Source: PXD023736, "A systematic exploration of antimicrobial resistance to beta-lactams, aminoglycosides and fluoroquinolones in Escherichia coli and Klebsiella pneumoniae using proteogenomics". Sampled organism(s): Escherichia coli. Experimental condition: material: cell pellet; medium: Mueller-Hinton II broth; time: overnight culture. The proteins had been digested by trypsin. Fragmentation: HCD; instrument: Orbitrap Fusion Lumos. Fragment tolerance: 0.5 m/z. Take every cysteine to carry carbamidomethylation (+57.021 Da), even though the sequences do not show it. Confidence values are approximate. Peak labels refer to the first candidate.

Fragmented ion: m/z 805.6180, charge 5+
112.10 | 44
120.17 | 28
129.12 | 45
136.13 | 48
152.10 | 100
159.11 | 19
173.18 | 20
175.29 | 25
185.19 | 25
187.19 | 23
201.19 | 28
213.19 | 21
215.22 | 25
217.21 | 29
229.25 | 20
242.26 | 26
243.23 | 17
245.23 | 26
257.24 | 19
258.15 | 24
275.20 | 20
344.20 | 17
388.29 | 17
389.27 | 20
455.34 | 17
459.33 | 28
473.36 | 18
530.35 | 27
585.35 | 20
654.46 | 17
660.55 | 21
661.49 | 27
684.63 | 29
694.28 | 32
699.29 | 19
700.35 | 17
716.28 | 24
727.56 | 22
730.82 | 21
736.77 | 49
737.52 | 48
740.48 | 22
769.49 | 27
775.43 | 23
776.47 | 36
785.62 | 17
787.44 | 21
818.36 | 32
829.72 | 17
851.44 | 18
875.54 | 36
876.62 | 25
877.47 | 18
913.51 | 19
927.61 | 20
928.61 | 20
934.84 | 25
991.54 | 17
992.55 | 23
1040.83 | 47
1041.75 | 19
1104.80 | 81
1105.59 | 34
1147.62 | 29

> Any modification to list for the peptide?
Modifications to report: none.

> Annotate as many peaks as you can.
Imm-F at 120.17, y1-H2O or a1 at 129.12, a2 at 242.26, y2-H2O at 257.24, y2 at 275.20, y3 at 388.29, y4 at 459.33, y5 at 530.35, b5 at 585.35, y6 at 661.49, b13++ at 684.63, b19+++ at 694.28, b20+++ at 736.77, y7 at 776.47, b7 at 785.62, b22+++ at 818.36, y8 at 875.54, y8 13C at 876.62, b19++ at 1040.83, b20++ at 1104.80, y32+++ at 1147.62

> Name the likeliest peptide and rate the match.
RISLDEAMASGHVKEQDLVQPFVEGLADIVDMAAIQK
Confidence: 0.99

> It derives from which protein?
Phosphoglucomutase (pgm, P36938), residues 190 to 226.

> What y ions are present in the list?
y2, y3, y4, y5, y6, y7, y8 and y32.

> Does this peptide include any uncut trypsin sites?
The peptide has 2, after R1 and K14.